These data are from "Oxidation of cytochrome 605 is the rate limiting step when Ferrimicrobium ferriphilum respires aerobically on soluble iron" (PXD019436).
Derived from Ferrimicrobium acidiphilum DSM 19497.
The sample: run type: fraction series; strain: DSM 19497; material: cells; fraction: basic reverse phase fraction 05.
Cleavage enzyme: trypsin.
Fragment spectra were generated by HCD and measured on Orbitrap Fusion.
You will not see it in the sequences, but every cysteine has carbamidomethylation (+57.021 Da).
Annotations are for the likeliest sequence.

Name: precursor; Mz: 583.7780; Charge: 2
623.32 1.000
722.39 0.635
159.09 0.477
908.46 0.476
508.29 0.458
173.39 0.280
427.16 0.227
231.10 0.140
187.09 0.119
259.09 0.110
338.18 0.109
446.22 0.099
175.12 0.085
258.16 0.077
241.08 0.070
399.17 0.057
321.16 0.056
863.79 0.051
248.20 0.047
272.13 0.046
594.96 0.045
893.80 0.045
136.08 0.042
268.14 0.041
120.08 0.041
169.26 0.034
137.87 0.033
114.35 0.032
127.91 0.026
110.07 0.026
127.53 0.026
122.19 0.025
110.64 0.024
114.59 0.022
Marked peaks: 175.12 -> y1 +R, 338.18 -> y2 +Y, 508.29 -> y4 +GI, 623.32 -> y5 +D, 722.39 -> y6 +V, 908.46 -> y7 +W, 259.09 -> b2 +EE, 321.16 -> y2-NH3, 446.22 -> y7-NH3 2+, 241.08 -> b2-H2O, 427.16 -> b3-H2O, 231.10 -> a2, 272.13 -> internal VDG, 136.08 -> imm(Y), 159.09 -> imm(W)
Best hit: EEWVDGIYR
Certainty: 99%
Alternative assignments: none in contention
PTMs: none
Molecular formula: C53H75N13O17
Explained intensity: 79%
Cleavages seen: 6 of 8
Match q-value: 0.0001
Source protein: Glutamate--tRNA ligase (gltX, A0A0D8FW12)